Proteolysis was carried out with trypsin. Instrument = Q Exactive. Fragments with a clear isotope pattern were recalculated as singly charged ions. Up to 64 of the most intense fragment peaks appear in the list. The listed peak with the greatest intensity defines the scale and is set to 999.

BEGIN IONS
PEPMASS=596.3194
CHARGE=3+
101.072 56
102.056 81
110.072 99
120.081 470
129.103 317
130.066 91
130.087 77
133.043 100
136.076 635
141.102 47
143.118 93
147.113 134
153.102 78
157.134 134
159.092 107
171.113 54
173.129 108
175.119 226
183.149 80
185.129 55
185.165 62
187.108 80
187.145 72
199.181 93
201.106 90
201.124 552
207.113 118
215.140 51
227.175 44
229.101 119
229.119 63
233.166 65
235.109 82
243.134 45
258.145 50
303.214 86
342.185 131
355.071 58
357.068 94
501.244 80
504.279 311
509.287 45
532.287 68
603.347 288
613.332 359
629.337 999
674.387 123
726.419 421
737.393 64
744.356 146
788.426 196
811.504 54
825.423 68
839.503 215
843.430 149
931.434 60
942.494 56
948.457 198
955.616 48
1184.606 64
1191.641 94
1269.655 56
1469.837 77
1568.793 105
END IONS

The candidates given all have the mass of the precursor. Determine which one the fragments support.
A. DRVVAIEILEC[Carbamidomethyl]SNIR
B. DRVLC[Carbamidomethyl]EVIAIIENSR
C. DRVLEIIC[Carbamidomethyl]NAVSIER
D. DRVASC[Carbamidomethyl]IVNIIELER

DRVLEIIC[Carbamidomethyl]NAVSIER, listed as C. Count the b and y ions that match: 1 for A, 1 for B, 10 for C and 1 for D.

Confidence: 99%
Assigned peaks:
| m/z | ion |
|---|---|
| 102.06 | imm(E) |
| 133.04 | imm(C(cam)) |
| 175.12 | y1 |
| 258.15 | int(AVS) |
| 504.28 | y4 |
| 603.35 | y5 |
| 613.33 | b5 |
| 674.39 | y6 |
| 726.42 | b6 |
| 788.43 | y7 |
| 811.50 | a7 |
| 839.50 | b7 |
| 931.43 | y8-NH3 |
| 948.46 | y8 |
| 1184.61 | b10 |